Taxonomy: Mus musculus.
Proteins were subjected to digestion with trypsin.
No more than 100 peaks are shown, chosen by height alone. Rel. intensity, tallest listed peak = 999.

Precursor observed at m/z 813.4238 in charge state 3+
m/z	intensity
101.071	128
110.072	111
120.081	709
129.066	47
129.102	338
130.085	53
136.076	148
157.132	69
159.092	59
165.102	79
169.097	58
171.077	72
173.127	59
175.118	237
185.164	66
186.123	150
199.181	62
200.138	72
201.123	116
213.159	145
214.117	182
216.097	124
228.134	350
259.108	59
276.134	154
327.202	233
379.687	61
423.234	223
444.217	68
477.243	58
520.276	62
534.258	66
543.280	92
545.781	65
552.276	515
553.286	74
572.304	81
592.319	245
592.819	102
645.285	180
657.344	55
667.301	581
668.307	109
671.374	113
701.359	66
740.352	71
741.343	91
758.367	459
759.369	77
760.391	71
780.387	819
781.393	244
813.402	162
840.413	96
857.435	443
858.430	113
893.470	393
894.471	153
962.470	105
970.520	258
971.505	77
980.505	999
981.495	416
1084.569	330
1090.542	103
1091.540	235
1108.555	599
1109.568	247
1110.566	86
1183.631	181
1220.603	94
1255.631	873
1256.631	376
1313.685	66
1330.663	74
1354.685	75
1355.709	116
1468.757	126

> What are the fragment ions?
ion	m/z
y8	980.505
y10	1255.631
y6	780.387
imm. F	120.081
y9	1108.555
y5	667.301
y4	552.276
b7	758.367
b8	857.435
y7	893.470
y10 M+1	1256.631
NL internal	228.134
b10	1084.569
b9	970.520
y9 M+1	1109.568
b11^2	592.319
y6 M+1	781.393
y1	175.118
y9-NH3	1091.540
NLV internal	327.202
y3	423.234
NV internal	214.117
b11	1183.631
b6	645.285
FQ internal	276.134
y7 M+1	894.471
NV-CO internal	186.123
LV internal	213.159
imm. Q	101.071
TN internal	216.097
SL internal	201.123
b8 M+1	858.430
y5 M+1	668.307
y9-H2O	1090.542
b11^2 M+1	592.819
b8-NH3	840.413
b7-NH3	741.343
y9 M+2	1110.566
b7 M+1	759.369
y11	1354.685
NL-CO internal	200.138
b7-H2O	740.352
LV-CO internal	185.164
y9-H2O^2	545.781
b7^2	379.687
SL-CO internal	173.127
b12-NH3^2	657.344

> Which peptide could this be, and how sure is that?
* GEKDTNLVLNVFQSLLDEFTR 99%

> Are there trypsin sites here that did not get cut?
Missed after K3; count 1.

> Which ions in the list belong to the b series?
b6, b7, b8, b9, b10 and b11.

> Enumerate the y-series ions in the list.
y1, y3, y4, y5, y6, y7, y8, y9, y10 and y11.

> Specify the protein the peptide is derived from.
Unconventional myosin-IXb (Myo9b, Q9QY06), residues 1540 to 1560.